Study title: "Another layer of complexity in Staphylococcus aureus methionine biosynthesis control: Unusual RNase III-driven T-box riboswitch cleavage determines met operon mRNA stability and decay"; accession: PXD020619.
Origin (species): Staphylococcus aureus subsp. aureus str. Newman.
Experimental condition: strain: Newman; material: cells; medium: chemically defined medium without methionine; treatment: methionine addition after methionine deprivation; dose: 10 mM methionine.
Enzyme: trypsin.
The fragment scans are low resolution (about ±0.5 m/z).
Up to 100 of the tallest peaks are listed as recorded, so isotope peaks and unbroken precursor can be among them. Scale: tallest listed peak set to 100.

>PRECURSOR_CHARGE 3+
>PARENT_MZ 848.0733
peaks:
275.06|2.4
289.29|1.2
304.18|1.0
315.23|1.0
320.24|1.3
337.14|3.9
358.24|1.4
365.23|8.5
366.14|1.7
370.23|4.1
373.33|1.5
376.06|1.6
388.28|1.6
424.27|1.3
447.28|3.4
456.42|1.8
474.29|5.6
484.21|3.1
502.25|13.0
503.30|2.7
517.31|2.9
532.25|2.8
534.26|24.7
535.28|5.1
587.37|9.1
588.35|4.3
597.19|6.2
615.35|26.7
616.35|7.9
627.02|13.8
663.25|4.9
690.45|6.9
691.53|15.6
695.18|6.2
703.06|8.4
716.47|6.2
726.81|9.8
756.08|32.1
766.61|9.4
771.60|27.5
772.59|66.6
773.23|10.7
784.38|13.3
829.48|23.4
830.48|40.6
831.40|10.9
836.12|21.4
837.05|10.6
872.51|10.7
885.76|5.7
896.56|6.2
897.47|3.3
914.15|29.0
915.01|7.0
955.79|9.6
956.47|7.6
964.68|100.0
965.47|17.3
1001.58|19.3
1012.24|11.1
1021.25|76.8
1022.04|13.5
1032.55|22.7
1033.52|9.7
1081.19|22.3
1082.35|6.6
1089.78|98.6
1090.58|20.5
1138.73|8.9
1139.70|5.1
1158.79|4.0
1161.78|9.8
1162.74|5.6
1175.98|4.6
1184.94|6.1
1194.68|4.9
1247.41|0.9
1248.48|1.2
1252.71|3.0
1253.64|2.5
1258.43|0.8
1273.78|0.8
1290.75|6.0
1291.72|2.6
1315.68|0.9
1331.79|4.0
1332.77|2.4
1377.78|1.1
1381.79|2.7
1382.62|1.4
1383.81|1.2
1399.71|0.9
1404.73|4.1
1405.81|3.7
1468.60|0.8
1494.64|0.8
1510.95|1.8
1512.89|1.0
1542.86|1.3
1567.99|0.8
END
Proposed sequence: GGIHHITGVEHNEEGKPSESASNR
How sure: 0.99
Modifications: none
Formula: C104H164N36O39
Theoretical neutral mass: 2541.1956 Da
Intensity explained: 68%
Bond coverage: 15 of 23
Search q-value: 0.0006
Protein match: Pyruvate flavodoxin ferredoxin oxidoreductase, alpha subunit (porA, A0A0H3K8F3)
Measured neutral mass: 2541.198 Da
Order not shown by the fragments: G1-I3, G8-V9, K16-S18, A21-R24
Fragment annotation: y18 2+ = 964.68 | y20 2+ = 1089.78 | y19 2+ = 1021.25 | y21 3+ = 772.59 | b14 2+ = 756.08 | y17 2+ = 914.15 | y14 2+ = 771.60 | b6 = 615.35 | y5 = 534.26 | y8-H2O or y23 3+ = 829.48 | y10 = 1032.55 | y15 2+ = 836.12 | b10 = 1001.58 | b13 2+ = 691.53 | b12 2+ = 627.02 | b15 2+ = 784.38 | b5 = 502.25 | b9 = 872.51 | y20 3+ = 726.81 | y10 isotope = 1033.52 | a6 = 587.37 | b4 = 365.23 | y13 2+ = 703.06 | b6 isotope = 616.35 | b7 = 716.47 | a5 = 474.29 | y5 isotope = 535.28 | y6 = 663.25 | y13 = 1404.73 | y13 isotope = 1405.81 | y4 = 447.28 | b5-H2O = 484.21 | b12 = 1252.71 | b13 = 1381.79 | b5 isotope = 503.30 | b12 isotope = 1253.64 | b4 isotope = 366.14 | b13 isotope = 1382.62